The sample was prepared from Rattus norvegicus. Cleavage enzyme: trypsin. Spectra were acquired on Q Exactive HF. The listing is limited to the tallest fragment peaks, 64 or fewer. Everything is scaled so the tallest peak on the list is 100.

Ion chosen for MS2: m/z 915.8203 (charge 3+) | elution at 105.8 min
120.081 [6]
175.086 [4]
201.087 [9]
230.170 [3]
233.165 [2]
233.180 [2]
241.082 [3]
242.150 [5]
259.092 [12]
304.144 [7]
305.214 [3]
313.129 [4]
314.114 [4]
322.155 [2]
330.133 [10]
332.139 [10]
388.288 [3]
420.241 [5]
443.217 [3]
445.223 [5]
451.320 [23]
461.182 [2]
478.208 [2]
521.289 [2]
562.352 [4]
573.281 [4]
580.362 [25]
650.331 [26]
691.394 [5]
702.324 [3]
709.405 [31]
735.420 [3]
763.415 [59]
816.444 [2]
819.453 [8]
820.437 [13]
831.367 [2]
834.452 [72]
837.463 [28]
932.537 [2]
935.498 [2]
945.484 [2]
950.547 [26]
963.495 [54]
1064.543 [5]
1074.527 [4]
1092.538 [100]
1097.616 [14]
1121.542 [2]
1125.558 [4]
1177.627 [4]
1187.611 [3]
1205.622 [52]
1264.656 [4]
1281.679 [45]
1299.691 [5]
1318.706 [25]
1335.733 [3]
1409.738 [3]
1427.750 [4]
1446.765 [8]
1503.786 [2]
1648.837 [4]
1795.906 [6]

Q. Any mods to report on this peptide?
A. Yes, namely a TMTpro tag on the N-terminus, oxidation on W11 and a TMTpro tag on K17.

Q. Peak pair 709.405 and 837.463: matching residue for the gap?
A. Subtraction gives 128.058, which matches the residue mass of glutamine (Q) (128.059).

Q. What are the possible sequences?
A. [+304.2071]-DTELAEELLQW[+15.9949]FLQEEK[+304.2071], 90%

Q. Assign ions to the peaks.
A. F immonium (120.081), AE internal (201.087), EE-H2O internal (241.082), LQ internal (242.150), EE internal (259.092), cleaved tag (305.214), b1 (420.241), y1 (451.320), QW[+15.9949]F internal (478.208), b2 (521.289), y2-H2O (562.352), y2 (580.362), b3 (650.331), y3-H2O (691.394), y3 (709.405), a4 (735.420), b4 (763.415), b5-H2O (816.444), y4-H2O (819.453), y4-NH3 (820.437), b5 (834.452), y4 (837.463), y5-H2O (932.537), a6 (935.498), b6-H2O (945.484), y5 (950.547), b6 (963.495), a7 (1064.543), b7-H2O (1074.527), b7 (1092.538), y6 (1097.616), a8 (1177.627), b8-H2O (1187.611), b8 (1205.622), y7-H2O (1281.679), y7 (1299.691), b9 (1318.706), y8-H2O (1409.738), y8 (1427.750), b10 (1446.765), b11 (1648.837), b12 (1795.906)

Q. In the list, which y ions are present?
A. y1, y2, y3, y4, y5, y6, y7 and y8.

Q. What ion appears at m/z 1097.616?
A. The peak at m/z 1097.616 belongs to y6, i.e. the last 6 residues (FLQEEK), charge 1+.

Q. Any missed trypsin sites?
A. No, none.

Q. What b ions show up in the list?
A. b1, b2, b3, b4, b5, b6, b7, b8, b9, b10, b11 and b12.